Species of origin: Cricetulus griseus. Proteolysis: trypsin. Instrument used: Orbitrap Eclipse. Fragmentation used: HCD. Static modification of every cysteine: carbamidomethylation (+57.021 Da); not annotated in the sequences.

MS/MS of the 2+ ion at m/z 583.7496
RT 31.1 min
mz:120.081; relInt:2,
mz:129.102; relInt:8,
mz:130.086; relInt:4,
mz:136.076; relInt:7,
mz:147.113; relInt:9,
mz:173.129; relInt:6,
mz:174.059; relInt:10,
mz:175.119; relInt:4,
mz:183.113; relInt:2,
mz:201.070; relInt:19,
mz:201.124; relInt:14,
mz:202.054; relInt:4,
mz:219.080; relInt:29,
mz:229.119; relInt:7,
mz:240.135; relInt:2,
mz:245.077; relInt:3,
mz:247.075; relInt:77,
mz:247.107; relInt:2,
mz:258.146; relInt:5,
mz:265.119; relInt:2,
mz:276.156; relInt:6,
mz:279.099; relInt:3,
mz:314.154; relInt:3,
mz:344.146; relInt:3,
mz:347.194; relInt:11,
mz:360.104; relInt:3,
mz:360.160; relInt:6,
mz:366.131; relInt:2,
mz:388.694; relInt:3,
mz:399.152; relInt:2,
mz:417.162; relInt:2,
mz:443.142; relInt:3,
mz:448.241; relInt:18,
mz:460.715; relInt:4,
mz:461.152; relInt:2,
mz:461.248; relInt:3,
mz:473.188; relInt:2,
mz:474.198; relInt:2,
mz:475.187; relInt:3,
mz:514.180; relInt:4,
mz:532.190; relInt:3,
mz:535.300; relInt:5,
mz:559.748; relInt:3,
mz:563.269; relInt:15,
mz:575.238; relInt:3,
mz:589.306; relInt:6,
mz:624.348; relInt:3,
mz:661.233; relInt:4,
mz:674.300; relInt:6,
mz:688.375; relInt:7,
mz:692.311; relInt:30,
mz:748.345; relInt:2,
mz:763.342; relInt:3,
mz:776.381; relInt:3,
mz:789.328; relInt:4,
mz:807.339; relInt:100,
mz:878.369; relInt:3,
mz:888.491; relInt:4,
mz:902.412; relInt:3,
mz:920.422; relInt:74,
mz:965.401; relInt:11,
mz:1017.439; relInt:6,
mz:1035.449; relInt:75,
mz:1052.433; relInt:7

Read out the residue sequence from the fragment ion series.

Charge 2+ and m/z 583.7496 put the neutral mass of the precursor at 1165.485 Da.

y ladder (C-terminus first), start = water + proton (19.018):
y1 147.113: +128.095 = K
y2 276.156: +129.043 = E
y3 347.194: +71.038 = A
y4 448.241: +101.047 = T
y5 563.269: +115.028 = D
y6 692.311: +129.042 = E
y7 807.339: +115.028 = D
y8 920.422: +113.083 = L/I
y9 1035.449: +115.027 = D
MH+ - last y ion: 131.04 = M

b ions read from the N-terminal end; the starting point is a proton (1.007):
b2 247.075: +246.068 = maybe D + M; order not shown
b3 360.160: +113.085 = L/I
b4 475.187: +115.027 = D

The peptide comes out as MDIDEDTAEK, calculated mass 1165.481 Da. The masses do not tell L from I, so that choice is not read from the ladders.

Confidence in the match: near certain, 99%
Marked peaks:
y7 807.339
b2 247.075
y9 1035.449
y8 920.422
y6 692.311
a2 219.080
y4 448.241
y5 563.269
internal DI-CO 201.124
y3 347.194
y1 147.113
y1-H2O 129.102
internal DI 229.119
y2 276.156
b3 360.160
y6-H2O 674.300
y9-H2O 1017.439
y2-H2O 258.146
y1-NH3 130.086
y7-H2O 789.328
y8++ 460.715
b4 475.187
internal DED 360.104
y8-H2O 902.412
internal DE 245.077
precursor-NH3++ 575.238
internal DID 344.146
internal DEDT 461.152
internal EDTA 417.162
internal DIDE 473.188